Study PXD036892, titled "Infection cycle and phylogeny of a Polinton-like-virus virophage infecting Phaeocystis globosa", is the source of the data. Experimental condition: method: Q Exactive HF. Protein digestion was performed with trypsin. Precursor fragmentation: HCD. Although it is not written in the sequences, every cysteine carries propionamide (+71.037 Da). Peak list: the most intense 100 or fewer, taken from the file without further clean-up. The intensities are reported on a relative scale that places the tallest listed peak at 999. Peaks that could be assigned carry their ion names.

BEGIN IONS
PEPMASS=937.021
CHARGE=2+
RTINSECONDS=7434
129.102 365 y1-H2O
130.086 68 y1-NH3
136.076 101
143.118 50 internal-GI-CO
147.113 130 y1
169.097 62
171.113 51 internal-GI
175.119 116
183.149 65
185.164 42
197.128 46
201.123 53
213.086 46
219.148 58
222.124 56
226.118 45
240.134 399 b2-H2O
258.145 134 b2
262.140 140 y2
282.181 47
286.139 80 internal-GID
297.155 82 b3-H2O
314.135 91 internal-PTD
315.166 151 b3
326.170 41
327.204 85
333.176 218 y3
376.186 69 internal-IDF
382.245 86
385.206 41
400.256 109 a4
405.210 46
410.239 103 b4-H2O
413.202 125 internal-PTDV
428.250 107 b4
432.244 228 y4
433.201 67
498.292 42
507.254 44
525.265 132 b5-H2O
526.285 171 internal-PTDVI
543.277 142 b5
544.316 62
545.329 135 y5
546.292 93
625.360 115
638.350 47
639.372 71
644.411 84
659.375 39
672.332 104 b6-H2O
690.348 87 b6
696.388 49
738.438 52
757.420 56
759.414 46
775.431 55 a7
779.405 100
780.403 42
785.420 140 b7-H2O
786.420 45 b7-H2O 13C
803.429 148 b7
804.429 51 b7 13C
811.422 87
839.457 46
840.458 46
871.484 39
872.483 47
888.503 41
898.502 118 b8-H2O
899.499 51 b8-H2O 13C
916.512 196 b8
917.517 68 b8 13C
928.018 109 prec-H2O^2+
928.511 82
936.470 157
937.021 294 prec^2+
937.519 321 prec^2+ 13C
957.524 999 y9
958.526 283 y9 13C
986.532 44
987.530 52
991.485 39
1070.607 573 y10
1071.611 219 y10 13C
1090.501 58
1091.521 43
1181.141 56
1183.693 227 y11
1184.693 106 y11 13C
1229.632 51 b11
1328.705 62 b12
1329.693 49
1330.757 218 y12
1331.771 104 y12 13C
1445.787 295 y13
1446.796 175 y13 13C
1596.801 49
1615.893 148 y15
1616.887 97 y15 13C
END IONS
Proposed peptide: EKGIDFILPTDVIVADK (firm)
Molecular formula: C86H141N19O27
Monoisotopic mass: 1872.0244 Da
Matched intensity: 74%
From protein: Phosphoglycerate kinase (PANT1444_LOCUS16923, A0A7S0F4H3)
Residues: 294-310